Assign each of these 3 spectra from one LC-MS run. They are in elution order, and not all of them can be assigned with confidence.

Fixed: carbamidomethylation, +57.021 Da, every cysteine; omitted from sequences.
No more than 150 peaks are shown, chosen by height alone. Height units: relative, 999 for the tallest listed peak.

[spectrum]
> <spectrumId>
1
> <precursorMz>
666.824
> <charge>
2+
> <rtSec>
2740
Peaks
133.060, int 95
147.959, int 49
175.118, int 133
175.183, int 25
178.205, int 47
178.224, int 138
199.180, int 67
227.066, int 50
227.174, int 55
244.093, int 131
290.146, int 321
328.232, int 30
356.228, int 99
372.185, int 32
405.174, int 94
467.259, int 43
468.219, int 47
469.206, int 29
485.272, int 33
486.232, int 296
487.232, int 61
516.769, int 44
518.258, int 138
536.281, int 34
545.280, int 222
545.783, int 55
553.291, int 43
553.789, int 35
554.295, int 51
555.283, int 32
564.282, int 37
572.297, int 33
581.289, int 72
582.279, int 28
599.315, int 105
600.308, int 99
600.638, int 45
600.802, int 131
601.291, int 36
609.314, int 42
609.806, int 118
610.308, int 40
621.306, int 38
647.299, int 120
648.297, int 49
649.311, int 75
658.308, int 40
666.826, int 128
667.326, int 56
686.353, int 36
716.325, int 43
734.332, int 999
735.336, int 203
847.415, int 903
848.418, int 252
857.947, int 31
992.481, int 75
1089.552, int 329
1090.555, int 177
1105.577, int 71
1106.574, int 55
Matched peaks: 175.118 y1 +R, 290.146 y2 +D, 405.174 y3 +D, 518.258 y4 +L, 647.299 y5 +E, 734.332 y6 +S, 847.415 y7 +L, 1089.552 y8 +K[GG], 545.280 y8(2+), 609.314 y9(2+) +Q, 244.093 b2 +DQ, 486.232 b3 +K[GG], 599.315 b4 +L, 686.353 b5 +S, 716.325 y6-H2O, 536.281 y8-H2O(2+), 600.308 y9-H2O(2+), 600.802 y9-NH3(2+), 227.066 b2-NH3, 468.219 b3-H2O, 469.206 b3-NH3, 658.308 p-NH3(2+), 666.826 p(2+), 328.232 internal-K[GG]L-CO, 356.228 internal-K[GG]L, 487.232 b3 M+1, 545.783 y8(2+) M+1, 648.297 y5 M+1, 667.326 p(2+) M+1, 735.336 y6 M+1, 848.418 y7 M+1, 1090.555 y8 M+1
Call: DQK[GG]LSELDDR
Match confidence: 0.99
Mods: a diglycine remnant of ubiquitin on K3
Chemical formula: C53H89N17O23
Cleavages seen: 9 of 9
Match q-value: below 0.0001

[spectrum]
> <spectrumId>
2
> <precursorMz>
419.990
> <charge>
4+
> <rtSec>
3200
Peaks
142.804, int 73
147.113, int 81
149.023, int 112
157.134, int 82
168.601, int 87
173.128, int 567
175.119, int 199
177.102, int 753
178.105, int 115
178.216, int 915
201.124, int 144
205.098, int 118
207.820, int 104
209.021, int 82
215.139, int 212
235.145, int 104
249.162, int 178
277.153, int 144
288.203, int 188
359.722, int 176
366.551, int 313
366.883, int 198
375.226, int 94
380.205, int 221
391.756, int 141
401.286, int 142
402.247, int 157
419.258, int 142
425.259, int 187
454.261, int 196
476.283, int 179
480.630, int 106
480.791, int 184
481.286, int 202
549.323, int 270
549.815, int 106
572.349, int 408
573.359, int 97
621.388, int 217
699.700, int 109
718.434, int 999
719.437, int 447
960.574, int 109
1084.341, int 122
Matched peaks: 175.119 y1 +R, 288.203 y2 +I, 425.259 y3 +H, 621.388 y5 +PV, 718.434 y6 +P, 359.722 y6(2+), 960.574 y7 +K[GG], 480.791 y7(2+), 549.323 y8(2+) +H, 366.551 y8(3+), 205.098 b2 +GF, 177.102 a2, 249.162 internal-IY-CO, 277.153 internal-IY, 380.205 internal-HK[GG], 178.105 a2 M+1, 366.883 y8(3+) M+1, 719.437 y6 M+1
Call: GFIYVHK[GG]PPVHIR
Match confidence: 0.99
Mods: a diglycine remnant of ubiquitin on K7
Chemical formula: C80H121N23O17
Cleavages seen: 8 of 12
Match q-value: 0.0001

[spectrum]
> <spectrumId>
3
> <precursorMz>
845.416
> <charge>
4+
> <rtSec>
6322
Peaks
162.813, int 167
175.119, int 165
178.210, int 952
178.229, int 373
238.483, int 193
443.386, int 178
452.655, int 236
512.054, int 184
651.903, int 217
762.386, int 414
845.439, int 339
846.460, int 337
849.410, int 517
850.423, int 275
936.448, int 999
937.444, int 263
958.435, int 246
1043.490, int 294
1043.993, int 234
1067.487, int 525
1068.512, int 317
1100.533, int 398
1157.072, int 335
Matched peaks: 175.119 y1 +R, 762.386 y6, 849.410 y7 +S, 936.448 y8 +S, 1067.487 y9 +M, 958.435 b16(2+), 1043.490 b18(2+) +IG, 937.444 y8 M+1, 1043.993 b18(2+) M+1
Call: GDKITWIEGK[GG]EPGCETIGLLMSSMDDLIR
Match confidence: 0.55
Other possibilities: GDK[GG]ITWIEGKEPGCETIGLLMSSMDDLIR, 0.35
Too few site-determining ions to place the modification firmly.

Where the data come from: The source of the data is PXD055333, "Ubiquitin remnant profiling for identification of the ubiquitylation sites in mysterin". Sample source (organism): Homo sapiens. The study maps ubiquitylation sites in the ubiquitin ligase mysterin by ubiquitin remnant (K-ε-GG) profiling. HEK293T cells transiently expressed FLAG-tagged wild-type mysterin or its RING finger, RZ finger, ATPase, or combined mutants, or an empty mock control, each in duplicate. Conditions of this sample: strain: HEK293T; material: cells; genotype: mysterin RING finger mutant (H4014N) overexpression; extract: K-ε-GG ubiquitin remnant peptide enrichment. Proteins were digested with trypsin. Spectra from Orbitrap Fusion Lumos, fragmentation method HCD.